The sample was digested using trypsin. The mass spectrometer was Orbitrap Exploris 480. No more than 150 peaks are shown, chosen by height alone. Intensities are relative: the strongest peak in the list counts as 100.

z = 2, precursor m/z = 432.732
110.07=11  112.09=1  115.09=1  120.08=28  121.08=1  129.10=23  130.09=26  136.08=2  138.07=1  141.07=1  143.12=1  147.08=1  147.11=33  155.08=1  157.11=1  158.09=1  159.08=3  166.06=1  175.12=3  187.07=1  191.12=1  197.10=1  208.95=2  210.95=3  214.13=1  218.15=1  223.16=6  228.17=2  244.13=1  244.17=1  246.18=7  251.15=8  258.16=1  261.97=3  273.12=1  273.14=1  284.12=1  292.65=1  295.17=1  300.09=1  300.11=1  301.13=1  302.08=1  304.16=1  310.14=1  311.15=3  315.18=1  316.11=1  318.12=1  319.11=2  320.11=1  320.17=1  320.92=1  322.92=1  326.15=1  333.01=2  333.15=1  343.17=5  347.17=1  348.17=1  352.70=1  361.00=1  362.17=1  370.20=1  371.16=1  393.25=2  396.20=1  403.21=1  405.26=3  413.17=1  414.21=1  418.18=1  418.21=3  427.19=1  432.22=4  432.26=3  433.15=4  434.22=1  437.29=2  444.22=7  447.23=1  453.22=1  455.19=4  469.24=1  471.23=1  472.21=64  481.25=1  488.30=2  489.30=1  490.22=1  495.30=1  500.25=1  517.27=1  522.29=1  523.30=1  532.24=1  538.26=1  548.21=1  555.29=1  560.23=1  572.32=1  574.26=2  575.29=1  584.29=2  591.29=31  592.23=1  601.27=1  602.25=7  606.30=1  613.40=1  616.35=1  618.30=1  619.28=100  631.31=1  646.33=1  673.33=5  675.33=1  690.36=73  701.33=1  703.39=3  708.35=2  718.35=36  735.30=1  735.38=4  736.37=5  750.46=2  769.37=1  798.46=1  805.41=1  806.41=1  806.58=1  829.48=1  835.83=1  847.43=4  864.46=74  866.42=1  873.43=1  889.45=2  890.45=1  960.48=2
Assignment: RGEEFVK
Estimated confidence: almost certain, 99%
Monoisotopic mass: 863.4501 Da | Backbone bonds with an ion: 6 of 6 | Order taken from the database: none
Assigned peaks: 147.11: y1 +K; 246.18: y2 +V; 393.25: y3 +F; 522.29: y4 +E; 708.35: y6 +GE; 214.13: b2 +RG; 343.17: b3 +E; 472.21: b4 +E; 619.28: b5 +F; 310.14: b5^2; 718.35: b6 +V; 129.10: y1-18; 130.09: y1-17; 228.17: y2-18; 197.10: b2-17; 326.15: b3-17; 455.19: b4-17; 601.27: b5-18; 602.25: b5-17; 701.33: b6-17; 315.18: a3; 444.22: a4; 591.29: a5; 690.36: a6; 864.46: prec; 159.08: internal-GE-28; 187.07: internal-GE; 316.11: internal-GEE; 112.09: Imm-R-17; 120.08: Imm-F; 121.08: Imm-F isotope; 523.30: y4 isotope